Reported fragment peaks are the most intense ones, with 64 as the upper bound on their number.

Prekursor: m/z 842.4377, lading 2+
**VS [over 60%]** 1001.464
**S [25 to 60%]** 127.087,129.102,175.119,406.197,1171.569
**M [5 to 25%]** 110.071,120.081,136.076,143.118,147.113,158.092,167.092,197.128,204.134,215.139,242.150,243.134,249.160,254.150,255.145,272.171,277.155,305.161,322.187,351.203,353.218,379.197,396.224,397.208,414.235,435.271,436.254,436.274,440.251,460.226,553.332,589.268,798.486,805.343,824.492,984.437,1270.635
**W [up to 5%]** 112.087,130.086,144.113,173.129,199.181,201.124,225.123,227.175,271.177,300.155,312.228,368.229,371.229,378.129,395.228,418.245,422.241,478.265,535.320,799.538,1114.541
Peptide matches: {"[Carbamyl]-ELKVGIPVTDENGNR": "likely", "ELK[Carbamyl]VGIPVTDENGNR": "long shot"}
Localization is not certain.
Observed mass: 1682.861 Da
Fragment ions (first sequence): 175.12 y1; 460.23 y4; 589.27 y5; 805.34 y7; 1001.46 y9; 1114.54 y10; 1171.57 y11; 1270.64 y12; 414.24 b3; 158.09 y1-NH3; 984.44 y9-NH3; 396.22 b3-H2O; 397.21 b3-NH3; 112.09 immonium R-NH3

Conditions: Derived from Homo sapiens. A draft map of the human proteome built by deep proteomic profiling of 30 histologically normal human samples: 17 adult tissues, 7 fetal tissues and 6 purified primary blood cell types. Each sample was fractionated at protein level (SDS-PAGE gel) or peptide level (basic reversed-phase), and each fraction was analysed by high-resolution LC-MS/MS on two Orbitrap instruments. Recorded for this sample: clinical group: histologically normal; time: adult; material: CD4+ T cells; extract: SDS-PAGE gel protein fractionation; method: gel fractionation, LTQ Orbitrap Velos; fraction: 19. Enzyme used for proteolysis: trypsin. Fragmented using HCD.